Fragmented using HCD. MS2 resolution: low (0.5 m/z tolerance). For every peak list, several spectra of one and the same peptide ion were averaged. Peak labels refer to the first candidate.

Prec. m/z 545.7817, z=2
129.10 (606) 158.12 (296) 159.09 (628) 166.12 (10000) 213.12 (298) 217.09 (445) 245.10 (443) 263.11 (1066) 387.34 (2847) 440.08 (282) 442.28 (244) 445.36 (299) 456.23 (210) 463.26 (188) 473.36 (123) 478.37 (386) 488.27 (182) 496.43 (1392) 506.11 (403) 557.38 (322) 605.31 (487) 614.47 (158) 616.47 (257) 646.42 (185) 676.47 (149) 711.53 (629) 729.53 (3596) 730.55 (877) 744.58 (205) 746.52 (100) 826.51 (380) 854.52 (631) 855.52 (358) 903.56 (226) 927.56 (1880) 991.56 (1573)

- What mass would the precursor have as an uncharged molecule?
  1089.549 Da, i.e. (m/z − 1.00728) × 2.

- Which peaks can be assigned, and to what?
  729.53 -> y_6; 387.34 -> y_3; 991.56 -> y_8; 496.43 -> y_8 2+; 730.55 -> y_6 M+1; 711.53 -> y_6-H2O; 605.31 -> b_5; 826.51 -> y_7-H2O; 158.12 -> y_1-NH3

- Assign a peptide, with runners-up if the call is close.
  VM[Oxidation]DENVVIR
Confidence: 95%
Lower-ranked matches: nothing close

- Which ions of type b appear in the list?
  b5.